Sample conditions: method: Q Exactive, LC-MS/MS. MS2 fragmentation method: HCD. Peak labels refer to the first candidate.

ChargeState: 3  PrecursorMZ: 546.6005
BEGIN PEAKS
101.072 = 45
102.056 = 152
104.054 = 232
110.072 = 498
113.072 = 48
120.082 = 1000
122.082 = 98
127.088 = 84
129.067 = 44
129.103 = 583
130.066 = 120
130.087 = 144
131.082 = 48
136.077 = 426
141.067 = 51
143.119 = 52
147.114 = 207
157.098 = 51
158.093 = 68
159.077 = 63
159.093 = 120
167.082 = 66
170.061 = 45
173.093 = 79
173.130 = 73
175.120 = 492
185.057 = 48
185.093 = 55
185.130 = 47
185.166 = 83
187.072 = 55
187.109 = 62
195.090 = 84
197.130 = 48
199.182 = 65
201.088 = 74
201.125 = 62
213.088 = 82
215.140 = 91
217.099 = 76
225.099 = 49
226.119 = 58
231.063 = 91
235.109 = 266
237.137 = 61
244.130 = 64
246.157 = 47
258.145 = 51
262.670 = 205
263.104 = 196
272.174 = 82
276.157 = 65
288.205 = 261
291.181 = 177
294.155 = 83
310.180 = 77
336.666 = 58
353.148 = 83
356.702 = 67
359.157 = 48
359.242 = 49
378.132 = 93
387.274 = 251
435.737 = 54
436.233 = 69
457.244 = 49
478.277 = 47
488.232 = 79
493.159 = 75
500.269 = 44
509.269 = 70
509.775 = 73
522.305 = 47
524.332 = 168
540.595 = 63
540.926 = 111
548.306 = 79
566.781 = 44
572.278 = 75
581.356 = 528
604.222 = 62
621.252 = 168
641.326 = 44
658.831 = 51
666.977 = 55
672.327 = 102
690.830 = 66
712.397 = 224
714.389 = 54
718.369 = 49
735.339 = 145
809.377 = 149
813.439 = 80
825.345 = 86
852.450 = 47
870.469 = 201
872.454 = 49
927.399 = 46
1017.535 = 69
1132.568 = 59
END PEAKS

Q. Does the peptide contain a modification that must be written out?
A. Negative.

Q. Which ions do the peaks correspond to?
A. {"175.120": "y1 +R", "288.205": "y2 +I", "387.274": "y3 +V", "524.332": "y4 +H", "262.670": "y4^2+", "581.356": "y5 +G", "291.181": "y5^2+", "712.397": "y6 +M", "356.702": "y6^2+", "813.439": "y7 +T", "870.469": "y8 +G", "435.737": "y8^2+", "1017.535": "y9 +F", "509.269": "y9^2+", "1132.568": "y10 +D", "566.781": "y10^2+", "244.130": "b2 +KD", "359.157": "b3 +D", "621.252": "b5 +FD", "825.345": "b7 +FG", "158.093": "y1-NH3", "852.450": "y8-H2O", "500.269": "y9-H2O^2+", "226.119": "b2-H2O", "604.222": "b5-NH3", "540.595": "prec-H2O^3+", "540.926": "prec-NH3^3+", "131.082": "internal GT-CO", "141.067": "internal GT-H2O", "159.077": "internal GT", "195.090": "internal GH", "231.063": "internal DD", "235.109": "internal DF-CO", "237.137": "internal HV", "263.104": "internal DF", "378.132": "internal DDF", "493.159": "internal DDFD", "104.054": "imm. M", "110.072": "imm. H", "120.082": "imm. F", "509.775": "y9^2+ iso1"}

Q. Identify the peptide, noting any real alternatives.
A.
#1 KDDFDFGTMGHVIR [99%]

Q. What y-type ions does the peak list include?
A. y1, y2, y3, y4, y5, y6, y7, y8, y9 and y10.

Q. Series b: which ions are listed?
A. b2, b3, b5 and b7.

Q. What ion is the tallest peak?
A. m/z 120.082 is due to imm. F, that is, the immonium ion of phenylalanine.

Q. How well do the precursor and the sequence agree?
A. The calculated m/z comes out at 546.5962, for an error of +7.9 ppm.